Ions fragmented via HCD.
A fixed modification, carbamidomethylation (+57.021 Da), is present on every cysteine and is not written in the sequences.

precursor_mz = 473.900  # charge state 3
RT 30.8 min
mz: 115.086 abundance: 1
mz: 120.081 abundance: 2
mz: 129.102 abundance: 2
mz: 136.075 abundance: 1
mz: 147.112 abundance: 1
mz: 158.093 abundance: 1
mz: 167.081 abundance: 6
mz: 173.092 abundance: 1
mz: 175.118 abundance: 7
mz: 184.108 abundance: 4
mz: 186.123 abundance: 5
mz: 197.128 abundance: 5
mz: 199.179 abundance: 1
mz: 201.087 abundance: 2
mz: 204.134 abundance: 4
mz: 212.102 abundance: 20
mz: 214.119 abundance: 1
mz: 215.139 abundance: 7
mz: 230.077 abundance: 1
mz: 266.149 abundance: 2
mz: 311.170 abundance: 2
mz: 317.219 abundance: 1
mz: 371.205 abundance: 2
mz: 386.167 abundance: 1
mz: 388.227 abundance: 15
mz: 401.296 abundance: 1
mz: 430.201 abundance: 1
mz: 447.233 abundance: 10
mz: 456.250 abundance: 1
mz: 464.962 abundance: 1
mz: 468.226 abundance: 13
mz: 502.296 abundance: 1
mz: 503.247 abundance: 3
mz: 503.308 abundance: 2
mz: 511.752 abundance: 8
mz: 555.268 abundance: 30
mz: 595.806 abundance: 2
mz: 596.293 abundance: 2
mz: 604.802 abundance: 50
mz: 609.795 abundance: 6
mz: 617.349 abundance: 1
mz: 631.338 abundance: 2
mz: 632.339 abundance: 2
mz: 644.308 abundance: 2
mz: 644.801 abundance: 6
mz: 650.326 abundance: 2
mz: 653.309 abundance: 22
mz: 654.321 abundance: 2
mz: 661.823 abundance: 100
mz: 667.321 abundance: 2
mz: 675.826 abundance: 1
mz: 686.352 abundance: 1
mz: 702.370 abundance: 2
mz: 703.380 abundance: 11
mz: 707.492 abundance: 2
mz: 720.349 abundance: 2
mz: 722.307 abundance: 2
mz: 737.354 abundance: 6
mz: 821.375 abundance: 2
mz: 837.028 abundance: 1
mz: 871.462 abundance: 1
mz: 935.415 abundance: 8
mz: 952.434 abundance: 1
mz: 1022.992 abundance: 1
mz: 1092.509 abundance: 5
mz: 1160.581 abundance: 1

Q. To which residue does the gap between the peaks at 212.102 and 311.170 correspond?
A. Peak-to-peak difference 99.068; matches valine (V), residue mass 99.068.

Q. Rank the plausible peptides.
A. PNVSERSFDNVR (99%)

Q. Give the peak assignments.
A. 661.823: y11 2+; 604.802: y10 2+; 555.268: y9 2+; 653.309: y11-NH3 2+; 212.102: b2; 388.227: y3; 468.226: precursor-NH3 3+; 447.233: y7 2+; 511.752: y8 2+; 175.118: y1; 737.354: y6; 186.123: internal NV-CO; 1092.509: y9-NH3; 184.108: a2; 120.081: imm F; 596.293: y10-NH3 2+; 371.205: y3-NH3; 650.326: y5; 311.170: b3; 230.077: internal DN; 214.119: internal NV; 158.093: y1-NH3

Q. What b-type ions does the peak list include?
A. b2 and b3.

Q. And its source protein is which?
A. Beta-crystallin A3 (CRYBA1, P05813), residues 53 to 64.

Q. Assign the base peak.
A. Peak at m/z 661.823, assigned y11 2+: the last 11 residues (NVSERSFDNVR), charge 2+.